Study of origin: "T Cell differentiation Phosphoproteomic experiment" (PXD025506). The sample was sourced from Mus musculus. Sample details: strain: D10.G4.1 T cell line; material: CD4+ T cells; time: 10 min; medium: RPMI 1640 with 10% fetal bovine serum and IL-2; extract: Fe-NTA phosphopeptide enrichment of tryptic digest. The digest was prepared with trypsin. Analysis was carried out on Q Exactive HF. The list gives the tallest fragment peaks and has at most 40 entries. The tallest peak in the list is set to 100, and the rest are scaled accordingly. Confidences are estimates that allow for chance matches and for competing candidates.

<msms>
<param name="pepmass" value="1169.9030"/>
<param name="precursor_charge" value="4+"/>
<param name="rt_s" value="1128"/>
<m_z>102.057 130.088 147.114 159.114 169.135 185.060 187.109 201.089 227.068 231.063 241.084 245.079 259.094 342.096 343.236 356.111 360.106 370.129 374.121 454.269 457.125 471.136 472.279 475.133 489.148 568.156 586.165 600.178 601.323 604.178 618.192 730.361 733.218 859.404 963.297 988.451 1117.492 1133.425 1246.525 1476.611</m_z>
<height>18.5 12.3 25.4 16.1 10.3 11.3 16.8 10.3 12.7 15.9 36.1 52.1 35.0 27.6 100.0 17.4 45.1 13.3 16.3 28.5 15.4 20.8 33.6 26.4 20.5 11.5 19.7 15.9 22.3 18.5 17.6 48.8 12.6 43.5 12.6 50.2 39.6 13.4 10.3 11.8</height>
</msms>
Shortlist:
- SVAEEEDDEEEDEDDEDEDDEEEDDEDDDEEEEEEEPVK	good, 90%
Molecular formula: C179H254N40O107; Calculated mass: 4675.5664 Da; Error: +3.5 ppm; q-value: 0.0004; Observed mass: 4675.583 Da; Order not shown by the fragments: S1-V2, A3-E10, E11-D27, P37-V38
Identified fragments: 130.09 = y1-17; 147.11 = y1; 159.11 = a2; 187.11 = b2; 201.09 = int AE; 227.07 = int ED-18; 231.06 = int DD; 241.08 = int EE-18; 245.08 = int ED; 259.09 = int EE; 342.10 = int EDD-18; 343.24 = y3; 356.11 = int EED-18; 360.11 = int EDD; 374.12 = int EED; 454.27 = y4-18; 472.28 = y4; 475.13 = int DEDD; 489.15 = int EEDD; 601.32 = y5; 730.36 = y6; 859.40 = y7; 988.45 = y8; 1117.49 = y9; 1133.43 = b10; 1246.53 = y10; 1476.61 = y12